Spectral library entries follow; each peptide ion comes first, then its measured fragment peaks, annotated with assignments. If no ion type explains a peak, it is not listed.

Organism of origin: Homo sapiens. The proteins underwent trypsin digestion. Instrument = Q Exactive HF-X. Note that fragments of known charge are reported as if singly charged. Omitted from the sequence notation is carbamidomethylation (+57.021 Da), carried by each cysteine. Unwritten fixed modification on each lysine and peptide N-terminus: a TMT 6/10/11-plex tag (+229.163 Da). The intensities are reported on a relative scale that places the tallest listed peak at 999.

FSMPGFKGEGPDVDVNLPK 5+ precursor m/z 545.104
104.053[50] (immonium M)
120.081[137] (immonium F)
155.081[54] (int. PG)
187.071[17] (int. GE)
187.108[55] (int. DV-CO)
213.087[70] (int. PD)
214.118[29] (int. VN)
215.103[35] (int. DV)
230.170[260] (intact tag)
237.168[209] (y2++)
270.109[89] (int. GPD)
312.156[23] (int. PDV)
329.145[16] (int. DVN)
349.243[24] (a1)
376.276[296] (y1)
377.238[82] (b1)
415.286[20] (int. KG)
427.182[86] (int. PDVD)
436.276[36] (a2)
446.261[36] (b2-H2O)
464.271[270] (b2)
473.329[999] (y2)
562.355[30] (int. GFK)
567.316[95] (a3)
577.301[32] (b3-H2O)
586.413[34] (y3)
595.311[275] (b3)
601.351[15] (int. KGEG)
659.408[82] (int. PGFK)
700.455[39] (y4)
748.903[98] (b10++)
749.388[124] (b5)
845.472[41] (int. PGFKGE)
845.935[16] (b12-H2O++)
896.455[15] (b6)
1225.718[57] (a7)
1253.712[258] (b7)
1310.733[91] (b8)
1411.782[93] (a9)
1439.776[320] (b9)
1708.878[263] (b12)
1904.963[39] (b14-H2O)
1922.973[380] (b14)
Confidence: 0.99

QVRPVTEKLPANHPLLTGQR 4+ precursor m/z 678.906
110.071[341] (immonium H)
112.087[25] (immonium R-NH3)
158.093[25] (y1-NH3)
175.119[190] (y1)
183.149[104] (int. LP-CO)
211.144[79] (int. LP)
230.170[216] (intact tag)
358.229[24] (b1)
360.199[34] (y3)
405.263[37] (b5++)
461.247[84] (y4)
574.331[235] (y5)
613.399[58] (b3)
670.395[23] (y6-NH3)
687.415[132] (y6)
784.468[786] (y7)
1203.661[54] (y11)
1379.840[34] (b8-NH3)
1396.866[62] (b8)
1481.958[102] (a9)
1492.930[33] (b9-NH3)
1509.953[84] (b9)
1650.049[54] (a11)
1678.048[113] (b11)
1764.089[138] (a12)
1775.056[99] (b12-NH3)
1792.086[999] (b12)
1901.149[590] (a13)
1912.121[180] (b13-NH3)
1929.145[439] (b13)
2139.283[31] (b15)
Confidence: 0.99

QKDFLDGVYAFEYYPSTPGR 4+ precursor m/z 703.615
102.055[50] (immonium E)
120.081[375] (immonium F)
136.076[999] (immonium Y)
175.119[77] (y1)
191.118[44] (int. AF-CO)
219.113[33] (int. AF)
230.170[172] (intact tag)
277.118[93] (int. FE)
312.167[145] (y3-NH3)
329.193[118] (y3)
430.241[55] (y4)
517.273[136] (y5)
614.326[878] (y6)
777.389[154] (y7)
830.514[205] (b3)
940.452[108] (y8)
977.583[66] (b4)
1069.495[37] (y9)
1090.667[63] (b5)
1205.694[519] (b6)
1262.715[708] (b7)
1333.789[358] (a8)
1361.784[952] (b8)
1496.853[107] (a9)
1524.848[695] (b9)
1577.872[33] (b10-H2O)
1595.885[591] (b10)
1714.957[34] (a11)
1742.953[105] (b11)
1871.996[121] (b12)
Confidence: 0.99

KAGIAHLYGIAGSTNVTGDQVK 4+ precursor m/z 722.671
101.071[187] (immonium Q)
110.071[221] (immonium H)
136.076[86] (immonium Y)
216.098[55] (int. TN)
230.170[299] (intact tag)
242.150[57] (int. AGI)
376.275[632] (y1)
475.344[266] (y2)
603.402[163] (y3)
718.429[65] (y4)
775.451[214] (y5)
828.570[59] (b4)
876.498[250] (y6)
899.606[251] (b5)
1008.670[180] (a6)
1036.666[941] (b6)
1121.756[78] (a7)
1149.749[497] (b7)
1284.818[50] (a8)
1312.813[289] (b8)
1369.834[999] (b9)
1454.923[392] (a10)
1482.918[413] (b10)
1553.956[319] (b11)
1610.976[233] (b12)
1679.999[175] (b13-H2O)
1698.010[65] (b13)
1781.046[94] (b14-H2O)
1895.088[71] (b15-H2O)
1913.100[172] (b15)
Confidence: 0.99